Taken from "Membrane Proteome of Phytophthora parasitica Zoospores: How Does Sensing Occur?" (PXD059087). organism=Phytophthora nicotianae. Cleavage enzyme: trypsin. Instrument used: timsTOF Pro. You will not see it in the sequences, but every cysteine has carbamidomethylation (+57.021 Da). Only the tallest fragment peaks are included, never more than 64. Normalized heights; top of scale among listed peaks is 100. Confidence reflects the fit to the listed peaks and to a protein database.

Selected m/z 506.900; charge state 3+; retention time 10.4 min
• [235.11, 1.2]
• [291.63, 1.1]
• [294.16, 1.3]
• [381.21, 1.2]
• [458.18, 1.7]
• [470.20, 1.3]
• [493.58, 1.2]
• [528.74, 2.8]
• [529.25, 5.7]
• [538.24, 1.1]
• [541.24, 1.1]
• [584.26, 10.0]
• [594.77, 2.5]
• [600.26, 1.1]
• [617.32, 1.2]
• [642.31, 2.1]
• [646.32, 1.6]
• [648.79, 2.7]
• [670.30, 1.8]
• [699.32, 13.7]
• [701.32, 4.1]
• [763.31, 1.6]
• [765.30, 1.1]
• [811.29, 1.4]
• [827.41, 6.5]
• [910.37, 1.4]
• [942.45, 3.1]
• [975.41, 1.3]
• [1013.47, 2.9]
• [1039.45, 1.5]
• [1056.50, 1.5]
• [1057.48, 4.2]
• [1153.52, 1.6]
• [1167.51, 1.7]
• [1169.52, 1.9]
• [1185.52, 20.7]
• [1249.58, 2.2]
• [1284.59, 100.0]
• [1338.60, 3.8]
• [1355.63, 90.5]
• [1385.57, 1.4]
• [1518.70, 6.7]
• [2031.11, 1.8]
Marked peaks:
381.21	y(3) +SFK
541.24	y(4) +C
699.32	y(6) +GT
827.41	y(7) +K
528.74	y(9)++ +ND
1185.52	y(10) +E
1284.59	y(11) +V
1355.63	y(12) +A
235.11	b(2) +YA
1039.45	y(9)-NH3
1167.51	y(10)-H2O
584.26	y(10)-H2O++
1338.60	y(12)-NH3
1518.70	p
Best candidate: YAVENDKGTCSFK (confidence 99%)
Share of listed intensity explained: 82% | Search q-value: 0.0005 | Residues whose order the peaks leave open: N5-D6, G8-T9, S11-K13